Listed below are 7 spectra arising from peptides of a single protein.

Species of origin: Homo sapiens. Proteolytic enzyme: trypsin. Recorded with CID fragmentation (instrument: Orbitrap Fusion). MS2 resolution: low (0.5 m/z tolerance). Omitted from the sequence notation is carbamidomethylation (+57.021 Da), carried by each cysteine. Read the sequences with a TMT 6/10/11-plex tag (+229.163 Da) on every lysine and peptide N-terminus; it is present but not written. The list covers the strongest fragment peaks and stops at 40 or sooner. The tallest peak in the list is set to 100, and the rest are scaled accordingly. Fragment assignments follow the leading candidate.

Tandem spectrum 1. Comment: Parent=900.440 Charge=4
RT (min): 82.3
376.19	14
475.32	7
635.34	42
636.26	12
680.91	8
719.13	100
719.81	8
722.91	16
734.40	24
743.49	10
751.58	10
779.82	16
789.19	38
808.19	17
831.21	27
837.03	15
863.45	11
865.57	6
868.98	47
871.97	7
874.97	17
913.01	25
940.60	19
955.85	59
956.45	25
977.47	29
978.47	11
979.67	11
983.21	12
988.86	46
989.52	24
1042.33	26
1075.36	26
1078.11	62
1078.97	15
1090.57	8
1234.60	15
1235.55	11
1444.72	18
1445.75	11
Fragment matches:
376.19 → y1 +K
475.32 → y2 +V
635.34 → y3 +C
734.40 → y4 +V
863.45 → y5 +E
977.47 → y6 +N
1090.57 → y7 +L
1234.60 → y9 +GS
1444.72 → y11 +PI
722.91 → y11++
743.49 → b11++
871.97 → b13++ +PC
940.60 → b14++ +H
680.91 → b15+++ +C
1078.11 → b16++ +D
719.13 → b16+++
751.58 → b17+++ +P
789.19 → b18+++ +I
808.19 → b19+++ +G
837.03 → b20+++ +S
874.97 → b21+++ +L
913.01 → b22+++ +N
955.85 → b23+++ +E
988.86 → b24+++ +V
1042.33 → b25+++ +C
1075.36 → b26+++ +V
636.26 → y3 13C
978.47 → y6 13C
1235.55 → y9 13C
1445.75 → y11 13C
Possible identities:
#1 GVSPNYPRPCQPCHCDPIGSLNEVCVK, 0.99

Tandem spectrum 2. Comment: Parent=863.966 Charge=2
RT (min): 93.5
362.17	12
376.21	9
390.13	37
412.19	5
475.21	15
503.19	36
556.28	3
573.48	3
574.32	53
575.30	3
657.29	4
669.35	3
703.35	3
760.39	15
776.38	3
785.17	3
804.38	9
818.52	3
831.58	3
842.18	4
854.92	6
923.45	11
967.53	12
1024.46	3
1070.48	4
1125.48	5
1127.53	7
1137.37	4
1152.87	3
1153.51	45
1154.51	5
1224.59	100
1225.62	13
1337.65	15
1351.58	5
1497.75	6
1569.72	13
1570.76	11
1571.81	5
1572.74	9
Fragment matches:
376.21 → y1 +K
574.32 → y3 +PT
703.35 → y4 +E
760.39 → y5 +G
923.45 → y6 +Y
1070.48 → y7 +F
1127.53 → y8 +G
1224.59 → y9 +P
1337.65 → y10 +L
669.35 → y10++
390.13 → b1 +C
503.19 → b2 +L
657.29 → b4 +PG
804.38 → b5 +F
967.53 → b6 +Y
1024.46 → b7 +G
1153.51 → b8 +E
1351.58 → b10 +PT
556.28 → y3-H2O
362.17 → a1
475.21 → a2
776.38 → a5
1125.48 → a8
854.92 → precursor-H2O++
575.30 → y3 13C
1154.51 → b8 13C
1225.62 → y9 13C
Possible identities:
#1 CLPGFYGEPTK, 0.99

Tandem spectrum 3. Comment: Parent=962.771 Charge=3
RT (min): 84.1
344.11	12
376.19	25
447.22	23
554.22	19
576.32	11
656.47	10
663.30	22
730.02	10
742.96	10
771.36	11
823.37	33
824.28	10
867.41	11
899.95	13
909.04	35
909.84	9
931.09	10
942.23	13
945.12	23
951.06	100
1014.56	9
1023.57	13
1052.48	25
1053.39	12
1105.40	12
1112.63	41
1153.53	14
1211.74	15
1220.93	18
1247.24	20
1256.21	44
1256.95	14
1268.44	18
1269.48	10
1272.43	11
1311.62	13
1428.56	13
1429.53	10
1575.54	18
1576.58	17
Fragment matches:
376.19 → y1 +K
447.22 → y2 +A
576.32 → y3 +E
663.30 → y4 +S
823.37 → y5 +C
1052.48 → y7 +TQ
1153.53 → y8 +T
1311.62 → y10 +GT
656.47 → y10++
730.02 → y11++ +F
1272.43 → y20++
344.11 → b1 +N
554.22 → b3 +PL
771.36 → b5 +GC
1105.40 → b8 +SSC
1268.44 → b9 +Y
1428.56 → b10 +C
1575.54 → b11 +F
867.41 → b13++ +GT
1112.63 → b17++
1220.93 → b19++ +SE
1256.21 → b20++ +A
909.04 → b14-H2O++
1023.57 → b16-H2O++
824.28 → y5 13C
1053.39 → y7 13C
1269.48 → b9 13C
1429.53 → b10 13C
1576.58 → b11 13C
Possible identities:
#1 NPLGCSSCYCFGTTTQCSEAK, 0.99

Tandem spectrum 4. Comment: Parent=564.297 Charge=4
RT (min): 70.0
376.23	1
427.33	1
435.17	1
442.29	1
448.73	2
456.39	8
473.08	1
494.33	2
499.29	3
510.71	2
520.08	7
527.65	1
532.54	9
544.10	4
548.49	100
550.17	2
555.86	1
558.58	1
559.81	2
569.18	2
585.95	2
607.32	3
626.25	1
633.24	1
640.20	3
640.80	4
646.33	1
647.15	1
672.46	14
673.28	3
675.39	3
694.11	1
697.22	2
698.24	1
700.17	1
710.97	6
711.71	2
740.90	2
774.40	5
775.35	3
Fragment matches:
550.17 → y4
697.22 → y5 +M(+15.99)
672.46 → y11++
499.29 → b3 +GIV
774.40 → b5 +FQ
456.39 → b6++ +H
675.39 → b10++
710.97 → b11++ +A
698.24 → y5 13C
775.35 → b5 13C
Possible identities:
#1 GIVFQHPEIVAHM(+15.99)DLM(+15.99)R, 0.99

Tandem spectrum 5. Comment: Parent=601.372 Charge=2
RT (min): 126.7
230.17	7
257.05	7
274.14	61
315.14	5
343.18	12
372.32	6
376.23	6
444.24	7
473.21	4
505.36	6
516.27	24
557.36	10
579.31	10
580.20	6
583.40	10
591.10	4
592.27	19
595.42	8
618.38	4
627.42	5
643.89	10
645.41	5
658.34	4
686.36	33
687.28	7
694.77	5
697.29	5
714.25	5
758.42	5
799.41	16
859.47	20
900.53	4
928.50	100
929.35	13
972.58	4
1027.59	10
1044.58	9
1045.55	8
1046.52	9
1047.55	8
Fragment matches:
274.14 → y2 +VR
516.27 → y4 +LE
645.41 → y5 +E
758.42 → y6 +I
859.47 → y7 +T
343.18 → b1 +L
444.24 → b2 +T
557.36 → b3 +I
686.36 → b4 +E
799.41 → b5 +L
928.50 → b6 +E
1027.59 → b7 +V
257.05 → y2-NH3
627.42 → y5-H2O
315.14 → a1
658.34 → a4
900.53 → a6
592.27 → precursor-H2O++
687.28 → b4 13C
929.35 → b6 13C
Possible identities:
#1 LTIELEVR, 0.99

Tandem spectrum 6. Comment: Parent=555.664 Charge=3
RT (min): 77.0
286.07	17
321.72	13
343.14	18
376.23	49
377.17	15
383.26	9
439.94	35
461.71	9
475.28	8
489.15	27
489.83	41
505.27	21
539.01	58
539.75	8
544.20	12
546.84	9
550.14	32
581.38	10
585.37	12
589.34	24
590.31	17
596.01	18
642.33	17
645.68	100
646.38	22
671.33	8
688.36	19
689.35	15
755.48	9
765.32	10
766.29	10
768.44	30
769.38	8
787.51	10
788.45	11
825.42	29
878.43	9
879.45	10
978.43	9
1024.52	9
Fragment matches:
376.23 → y1 +K
475.28 → y2 +V
589.34 → y3 +N
688.36 → y4 +V
787.51 → y5 +V
646.38 → y9++
765.32 → b5
383.26 → b5++
878.43 → b6 +I
439.94 → b6++
489.15 → b7++ +V
539.01 → b8++ +V
596.01 → b9++ +N
645.68 → b10++ +V
671.33 → y4-NH3
377.17 → y1 13C
Possible identities:
#1 GSYNNIVVNVK, 0.99

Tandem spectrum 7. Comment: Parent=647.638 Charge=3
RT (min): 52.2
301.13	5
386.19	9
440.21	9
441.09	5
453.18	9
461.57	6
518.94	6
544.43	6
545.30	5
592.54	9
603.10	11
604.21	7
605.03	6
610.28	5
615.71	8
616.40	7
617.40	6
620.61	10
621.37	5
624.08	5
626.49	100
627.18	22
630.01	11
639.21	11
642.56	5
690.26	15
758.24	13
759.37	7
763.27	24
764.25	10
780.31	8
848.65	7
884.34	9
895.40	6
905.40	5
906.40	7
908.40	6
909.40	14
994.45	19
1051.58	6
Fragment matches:
440.21 → y4
603.10 → y5 +Y
763.27 → y6 +C
518.94 → y8++ +CI
592.54 → y9++ +M(+15.99)
620.61 → y10++ +G
758.24 → b6
905.40 → b7 +M(+15.99)
453.18 → b7++
884.34 → b14++
626.49 → b4-H2O
759.37 → b6 13C
764.25 → y6 13C
Possible identities:
#1 DISVGGM(+15.99)CICYGHAR, 0.99

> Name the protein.
Laminin subunit alpha-2 (LAMA2, P24043).